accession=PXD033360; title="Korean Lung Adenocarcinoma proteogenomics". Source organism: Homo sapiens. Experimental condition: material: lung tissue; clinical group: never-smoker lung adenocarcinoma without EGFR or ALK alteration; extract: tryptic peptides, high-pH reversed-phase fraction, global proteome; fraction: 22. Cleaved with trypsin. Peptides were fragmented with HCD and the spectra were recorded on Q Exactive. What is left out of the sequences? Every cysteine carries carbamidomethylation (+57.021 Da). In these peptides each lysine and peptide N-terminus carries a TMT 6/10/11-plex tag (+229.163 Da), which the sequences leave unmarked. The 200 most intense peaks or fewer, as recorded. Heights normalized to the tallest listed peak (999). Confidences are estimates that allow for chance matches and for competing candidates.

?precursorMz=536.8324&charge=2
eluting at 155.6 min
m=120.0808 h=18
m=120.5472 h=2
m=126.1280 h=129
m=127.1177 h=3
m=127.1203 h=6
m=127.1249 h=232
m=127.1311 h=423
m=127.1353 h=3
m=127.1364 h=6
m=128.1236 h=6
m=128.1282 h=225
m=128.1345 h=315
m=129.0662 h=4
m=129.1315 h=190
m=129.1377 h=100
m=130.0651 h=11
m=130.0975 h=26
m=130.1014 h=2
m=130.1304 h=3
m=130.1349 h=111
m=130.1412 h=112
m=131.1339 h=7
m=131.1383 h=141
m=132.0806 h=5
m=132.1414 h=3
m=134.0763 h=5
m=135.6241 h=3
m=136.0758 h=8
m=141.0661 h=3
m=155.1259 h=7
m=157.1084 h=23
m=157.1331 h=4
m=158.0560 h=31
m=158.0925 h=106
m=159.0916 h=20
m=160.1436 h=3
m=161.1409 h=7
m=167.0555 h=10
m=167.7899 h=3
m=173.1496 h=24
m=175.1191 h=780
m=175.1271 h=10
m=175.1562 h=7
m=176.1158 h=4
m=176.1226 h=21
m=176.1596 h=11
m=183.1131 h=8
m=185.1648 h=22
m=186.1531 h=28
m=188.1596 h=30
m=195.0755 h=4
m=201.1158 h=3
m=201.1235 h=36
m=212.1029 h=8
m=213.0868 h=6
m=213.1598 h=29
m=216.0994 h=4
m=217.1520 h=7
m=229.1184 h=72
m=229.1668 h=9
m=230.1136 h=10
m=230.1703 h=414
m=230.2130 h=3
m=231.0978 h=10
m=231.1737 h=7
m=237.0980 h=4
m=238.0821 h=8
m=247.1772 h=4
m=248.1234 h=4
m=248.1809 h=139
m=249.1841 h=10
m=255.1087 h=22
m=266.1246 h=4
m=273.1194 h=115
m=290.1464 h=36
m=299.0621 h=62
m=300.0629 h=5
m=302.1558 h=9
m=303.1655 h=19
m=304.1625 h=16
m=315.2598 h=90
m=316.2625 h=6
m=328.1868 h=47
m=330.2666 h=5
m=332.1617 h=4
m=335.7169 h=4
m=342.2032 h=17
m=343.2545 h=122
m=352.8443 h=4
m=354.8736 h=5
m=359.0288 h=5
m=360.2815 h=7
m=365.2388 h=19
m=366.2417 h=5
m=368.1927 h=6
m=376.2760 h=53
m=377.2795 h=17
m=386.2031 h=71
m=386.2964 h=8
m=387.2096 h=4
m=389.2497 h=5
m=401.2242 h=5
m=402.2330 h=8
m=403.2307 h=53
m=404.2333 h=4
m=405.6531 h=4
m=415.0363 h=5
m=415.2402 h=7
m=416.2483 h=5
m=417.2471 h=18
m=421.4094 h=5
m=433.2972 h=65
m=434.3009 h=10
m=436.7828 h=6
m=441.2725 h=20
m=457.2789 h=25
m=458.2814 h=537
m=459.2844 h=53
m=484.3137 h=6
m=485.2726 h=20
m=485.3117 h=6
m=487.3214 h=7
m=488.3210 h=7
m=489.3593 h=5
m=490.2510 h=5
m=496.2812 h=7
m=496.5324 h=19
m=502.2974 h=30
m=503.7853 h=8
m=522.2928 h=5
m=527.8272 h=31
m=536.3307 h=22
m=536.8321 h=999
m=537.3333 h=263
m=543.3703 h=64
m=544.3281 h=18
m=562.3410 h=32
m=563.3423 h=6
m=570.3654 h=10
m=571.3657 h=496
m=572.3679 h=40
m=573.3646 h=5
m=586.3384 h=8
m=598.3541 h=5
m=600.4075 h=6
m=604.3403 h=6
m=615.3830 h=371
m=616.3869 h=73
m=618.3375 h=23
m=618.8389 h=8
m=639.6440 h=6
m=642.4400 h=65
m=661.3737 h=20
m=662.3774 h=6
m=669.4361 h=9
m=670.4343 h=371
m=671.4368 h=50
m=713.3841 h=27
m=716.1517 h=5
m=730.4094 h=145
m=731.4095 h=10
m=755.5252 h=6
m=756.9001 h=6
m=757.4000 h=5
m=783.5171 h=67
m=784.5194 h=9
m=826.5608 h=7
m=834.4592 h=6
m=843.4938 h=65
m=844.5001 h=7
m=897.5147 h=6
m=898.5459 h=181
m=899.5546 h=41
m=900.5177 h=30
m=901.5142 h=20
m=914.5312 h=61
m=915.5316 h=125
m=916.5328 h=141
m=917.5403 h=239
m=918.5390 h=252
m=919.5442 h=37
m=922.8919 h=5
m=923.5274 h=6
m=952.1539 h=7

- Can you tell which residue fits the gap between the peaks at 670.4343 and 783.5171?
  The gap equals 113.0828 and corresponds to leucine or isoleucine (L/I), which has a residue mass of 113.0841.

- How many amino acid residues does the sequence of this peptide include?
  Number of residues: 7.

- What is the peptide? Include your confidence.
  IDLVLDR
Estimated confidence: 99%

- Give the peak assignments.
  reporter = 126.1280, reporter = 127.1203, reporter = 127.1249, reporter = 127.1311, reporter = 127.1353, reporter = 127.1364, reporter = 128.1236, reporter = 128.1282, reporter = 128.1345, reporter = 129.1315, reporter = 129.1377, reporter = 130.1304, reporter = 130.1349, reporter = 130.1412, reporter = 131.1339, reporter = 131.1383, reporter 13C = 132.1414, y_1-18 = 157.1084, y_1-17 = 158.0925, y_1 = 175.1191, internal LV-28 = 185.1648, internal DL-28 = 201.1235, internal LV = 213.1598, internal DL = 229.1184, intact tag = 230.1703, intact tag 13C = 231.1737, y_2-17 = 273.1194, y_2 = 290.1464, a_1 = 315.2598, a_1 13C = 316.2625, internal DLV = 328.1868, b_1 = 343.2545, y_3-17 = 386.2031, y_3-17 13C = 387.2096, y_3 = 403.2307, y_3 13C = 404.2333, internal DLVL = 441.2725, b_2 = 458.2814, b_2 13C = 459.2844, y_4-17 = 485.2726, y_4 = 502.2974, prec-18^2+ = 527.8272, prec^2+ = 536.8321, prec^2+ 13C = 537.3333, a_3 = 543.3703, b_3 = 571.3657, b_3 13C = 572.3679, y_5-17 = 598.3541, y_5 = 615.3830, y_5 13C = 616.3869, a_4 = 642.4400, b_4 = 670.4343, b_4 13C = 671.4368, y_6-17 = 713.3841, y_6 = 730.4094, y_6 13C = 731.4095, a_5 = 755.5252, b_5 = 783.5171, b_5 13C = 784.5194, b_6 = 898.5459, b_6 13C = 899.5546

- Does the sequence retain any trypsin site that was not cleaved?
  There are none.

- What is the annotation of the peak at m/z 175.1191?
  Ion: y_1. m/z: 175.1191. Corresponds to the last residue (R), charge 1+.

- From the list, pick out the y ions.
  y1, y2, y3, y4, y5 and y6.